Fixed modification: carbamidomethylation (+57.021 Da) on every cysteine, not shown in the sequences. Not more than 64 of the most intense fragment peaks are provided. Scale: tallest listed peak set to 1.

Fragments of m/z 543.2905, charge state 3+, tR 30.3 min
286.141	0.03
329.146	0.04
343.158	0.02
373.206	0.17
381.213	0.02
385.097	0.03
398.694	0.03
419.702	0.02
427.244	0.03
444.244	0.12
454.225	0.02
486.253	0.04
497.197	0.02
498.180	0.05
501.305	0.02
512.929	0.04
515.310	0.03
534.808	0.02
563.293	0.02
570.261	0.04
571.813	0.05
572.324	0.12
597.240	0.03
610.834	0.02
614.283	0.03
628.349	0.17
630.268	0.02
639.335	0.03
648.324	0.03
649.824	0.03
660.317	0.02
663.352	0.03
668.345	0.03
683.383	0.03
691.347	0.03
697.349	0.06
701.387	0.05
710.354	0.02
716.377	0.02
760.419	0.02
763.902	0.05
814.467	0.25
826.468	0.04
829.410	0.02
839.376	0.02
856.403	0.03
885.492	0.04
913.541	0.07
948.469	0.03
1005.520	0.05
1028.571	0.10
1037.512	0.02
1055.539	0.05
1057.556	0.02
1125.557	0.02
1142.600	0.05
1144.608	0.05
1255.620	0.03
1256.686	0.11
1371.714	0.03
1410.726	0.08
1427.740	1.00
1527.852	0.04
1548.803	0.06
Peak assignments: y3 +PEK (373.206), y4 +A (444.244), y6 +EK (701.387), y7 +I (814.467), y8 +V (913.541), y9 +D (1028.571), y10 +N (1142.600), y10^2+ (571.813), y11^2+ +L (628.349), y13 +GD (1427.740), y14^2+ +V (763.902), b5 (486.253), y6-H2O (683.383), y10-NH3 (1125.557), y10-NH3^2+ (563.293), y13-NH3 (1410.726), b13-NH3^2+ (668.345), int(GDL) (286.141), int(NDV) (329.146)
Best candidate: TVGDLNDVIEKAPEK, 0.99
Mods: none
Precursor error: +2.0 ppm
Backbone bonds with an ion: 10 of 14
Species: Flavobacterium johnsoniae
Neutral mass: 1626.850 Da
Residues whose order the peaks leave open: G3-D4, E10-K11, P13-K15

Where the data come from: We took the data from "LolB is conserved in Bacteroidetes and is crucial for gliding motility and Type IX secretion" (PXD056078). Sample species: Flavobacterium johnsoniae. The proteins underwent trypsin digestion. The mass spectrometer was timsTOF Pro.